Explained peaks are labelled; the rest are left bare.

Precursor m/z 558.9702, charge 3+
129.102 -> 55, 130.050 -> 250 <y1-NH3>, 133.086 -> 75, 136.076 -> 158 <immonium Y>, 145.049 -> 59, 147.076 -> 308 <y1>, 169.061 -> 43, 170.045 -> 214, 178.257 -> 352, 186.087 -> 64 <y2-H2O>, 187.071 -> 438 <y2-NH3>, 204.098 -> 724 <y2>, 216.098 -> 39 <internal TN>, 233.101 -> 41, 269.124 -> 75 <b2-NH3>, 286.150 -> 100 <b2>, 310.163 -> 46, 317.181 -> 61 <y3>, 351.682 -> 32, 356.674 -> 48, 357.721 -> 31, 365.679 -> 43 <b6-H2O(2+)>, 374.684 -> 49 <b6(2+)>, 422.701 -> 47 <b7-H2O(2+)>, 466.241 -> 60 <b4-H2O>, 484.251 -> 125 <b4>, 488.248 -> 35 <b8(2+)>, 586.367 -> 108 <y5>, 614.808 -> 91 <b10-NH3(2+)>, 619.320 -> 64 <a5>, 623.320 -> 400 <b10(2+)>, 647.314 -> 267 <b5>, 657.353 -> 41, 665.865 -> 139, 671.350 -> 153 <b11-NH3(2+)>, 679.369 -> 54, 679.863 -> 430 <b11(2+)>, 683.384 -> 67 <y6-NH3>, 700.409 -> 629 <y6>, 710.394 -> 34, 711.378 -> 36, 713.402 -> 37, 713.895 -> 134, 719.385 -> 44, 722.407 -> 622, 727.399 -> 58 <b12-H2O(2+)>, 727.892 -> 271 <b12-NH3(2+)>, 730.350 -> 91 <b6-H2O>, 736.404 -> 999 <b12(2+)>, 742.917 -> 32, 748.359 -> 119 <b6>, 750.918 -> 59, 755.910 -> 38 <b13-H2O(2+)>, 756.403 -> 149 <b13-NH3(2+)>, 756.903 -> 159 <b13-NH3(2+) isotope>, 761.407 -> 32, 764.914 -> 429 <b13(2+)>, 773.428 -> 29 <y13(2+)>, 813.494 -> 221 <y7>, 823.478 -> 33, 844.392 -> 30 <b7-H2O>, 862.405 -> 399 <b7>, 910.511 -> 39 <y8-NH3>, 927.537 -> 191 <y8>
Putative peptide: ERPTYTNLNRLIGQ (confidence 0.99)
PTMs: none
Elemental formula: C72H119N23O23
Error: +2.3 ppm
Intensity explained: 78%
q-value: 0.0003
Stretches of unproven order: P3-T4

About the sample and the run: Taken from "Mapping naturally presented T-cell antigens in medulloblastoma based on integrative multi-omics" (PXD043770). Taxonomy: Homo sapiens. Recorded for this sample: material: brain tumor tissue; clinical group: medulloblastoma; extract: HLA class II immunoprecipitation (Tü39 and L243). Data were acquired on peptides that had not been treated with a protease. For these measurements the instrument was Orbitrap Fusion Lumos and fragmentation was done by HCD.